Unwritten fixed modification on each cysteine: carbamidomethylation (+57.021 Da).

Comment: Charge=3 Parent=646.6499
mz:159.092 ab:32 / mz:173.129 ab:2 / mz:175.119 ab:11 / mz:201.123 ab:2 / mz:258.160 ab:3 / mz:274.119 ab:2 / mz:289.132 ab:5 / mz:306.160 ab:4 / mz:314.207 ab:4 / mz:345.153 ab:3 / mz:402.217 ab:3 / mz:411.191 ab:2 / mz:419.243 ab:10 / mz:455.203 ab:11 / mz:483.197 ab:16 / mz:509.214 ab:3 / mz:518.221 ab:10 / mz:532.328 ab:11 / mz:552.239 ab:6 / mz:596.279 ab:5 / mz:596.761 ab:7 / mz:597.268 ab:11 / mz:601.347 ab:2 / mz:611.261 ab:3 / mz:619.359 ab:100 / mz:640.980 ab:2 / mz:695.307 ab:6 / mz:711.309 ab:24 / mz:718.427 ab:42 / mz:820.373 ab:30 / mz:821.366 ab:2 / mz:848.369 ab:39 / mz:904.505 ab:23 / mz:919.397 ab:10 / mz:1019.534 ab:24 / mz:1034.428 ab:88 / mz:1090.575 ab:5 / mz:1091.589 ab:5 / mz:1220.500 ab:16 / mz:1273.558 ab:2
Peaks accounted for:
- 175.119: y1 +R
- 306.160: y2 +M
- 419.243: y3 +L
- 532.328: y4 +L
- 619.359: y5 +S
- 718.427: y6 +V
- 904.505: y7 +W
- 1019.534: y8 +D
- 1090.575: y9 +A
- 483.197: b4
- 596.279: b5 +L
- 711.309: b6 +D
- 848.369: b7 +H
- 919.397: b8 +A
- 1034.428: b9 +D
- 1220.500: b10 +W
- 289.132: y2-NH3
- 402.217: y3-NH3
- 601.347: y5-H2O
- 455.203: a4
- 820.373: a7
- 640.980: parent-NH3(3+)
- 173.129: internal SL-CO
- 201.123: internal SL
- 314.207: internal SLL
- 159.092: imm(W)
Rank 1: [Gln->pyro-Glu]-QSFHLDHADWVSLLMR (0.99)
Mods: cyclisation to pyroglutamate on the N-terminus | Chemical formula: C88H128N24O24S | Calculated monoisotopic mass: 1936.9254 Da | Mass error: +1.3 ppm | Explained intensity: 89% | Cleavages seen: 12 of 15 | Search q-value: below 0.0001 | Observed mass: 1936.928 Da | Order taken from the database: Q1-H4

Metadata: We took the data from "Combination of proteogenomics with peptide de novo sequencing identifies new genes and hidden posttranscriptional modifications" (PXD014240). The origin of the sample is Sordaria macrospora. Sample details: strain: R19027 (wild type); genotype: wild type; genome: PRJNA391581; material: mycelium; time: 7 days; medium: BMM liquid medium; method: trypsin digestion, pH 8. Digestion protease: trypsin.